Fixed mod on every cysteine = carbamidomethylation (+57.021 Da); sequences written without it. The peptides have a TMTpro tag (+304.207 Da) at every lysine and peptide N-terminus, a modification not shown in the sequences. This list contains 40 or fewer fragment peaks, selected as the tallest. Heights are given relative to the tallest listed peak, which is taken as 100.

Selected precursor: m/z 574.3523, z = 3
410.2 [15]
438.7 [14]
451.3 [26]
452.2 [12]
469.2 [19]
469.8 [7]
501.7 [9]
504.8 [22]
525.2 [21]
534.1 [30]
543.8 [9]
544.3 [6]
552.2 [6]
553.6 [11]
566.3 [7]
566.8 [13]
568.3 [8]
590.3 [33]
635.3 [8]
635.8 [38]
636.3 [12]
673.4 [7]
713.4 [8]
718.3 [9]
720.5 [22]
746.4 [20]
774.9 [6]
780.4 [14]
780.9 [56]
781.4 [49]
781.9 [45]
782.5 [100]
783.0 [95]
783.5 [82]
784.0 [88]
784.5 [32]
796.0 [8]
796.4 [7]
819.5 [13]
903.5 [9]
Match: AKEAFDK
How sure: probable, 90%
Modified residues: only the fixed ones
Share of listed intensity explained: 11%
From protein: Ribosome-recycling factor (frr, A0A291QH91)
Position in protein: 135-141
Protein's organism: Streptomyces formicae
Residues whose order the peaks leave open: K2-A4
Marked peaks: 451.3 -> y1, 566.3 -> y2, 713.4 -> y3, 673.4 -> y6^2, 504.8 -> b4^2, 635.8 -> b6^2

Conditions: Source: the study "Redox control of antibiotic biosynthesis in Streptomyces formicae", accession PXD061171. The sample under study is from Streptomyces formicae. Sample details: material: whole-cell biomass; medium: SFM agar; time: 5 days growth. Digestion: trypsin. Instrument used: Orbitrap Eclipse. Fragmentation used: CID. Fragment masses are of low resolution, good to about 0.5 m/z.